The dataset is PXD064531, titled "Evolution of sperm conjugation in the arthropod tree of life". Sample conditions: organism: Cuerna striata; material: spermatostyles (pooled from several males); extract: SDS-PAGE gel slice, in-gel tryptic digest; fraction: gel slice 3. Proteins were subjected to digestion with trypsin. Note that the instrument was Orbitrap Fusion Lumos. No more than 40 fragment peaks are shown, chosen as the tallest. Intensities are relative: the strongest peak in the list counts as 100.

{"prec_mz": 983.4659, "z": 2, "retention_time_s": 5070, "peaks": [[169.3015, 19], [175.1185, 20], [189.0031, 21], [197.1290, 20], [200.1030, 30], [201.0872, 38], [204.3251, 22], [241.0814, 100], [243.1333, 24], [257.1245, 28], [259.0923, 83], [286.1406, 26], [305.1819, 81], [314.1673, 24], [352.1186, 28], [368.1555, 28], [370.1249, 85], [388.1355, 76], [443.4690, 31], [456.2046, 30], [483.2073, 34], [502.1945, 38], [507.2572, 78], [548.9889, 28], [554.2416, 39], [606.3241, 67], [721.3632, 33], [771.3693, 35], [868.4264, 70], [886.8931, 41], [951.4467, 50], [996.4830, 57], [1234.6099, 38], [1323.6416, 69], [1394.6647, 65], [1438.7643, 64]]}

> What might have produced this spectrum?
EEELAAAQQQFDVAMSAK (confidence 99%)

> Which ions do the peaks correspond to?
200.1030 = internal-AQ | 241.0814 = b_2-H2O | 243.1333 = internal-EL | 257.1245 = internal-QQ | 259.0923 = b_2 | 286.1406 = internal-DVA | 305.1819 = y_3 | 370.1249 = b_3-H2O | 388.1355 = b_3 | 483.2073 = b_4-H2O | 507.2572 = y_5 | 554.2416 = b_5-H2O | 606.3241 = y_6 | 721.3632 = y_7 | 868.4264 = y_8 | 996.4830 = y_9 | 1234.6099 = y_11-H2O | 1323.6416 = y_12 | 1394.6647 = y_13

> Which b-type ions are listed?
b2 and b3.

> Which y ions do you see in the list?
y3, y5, y6, y7, y8, y9, y12 and y13.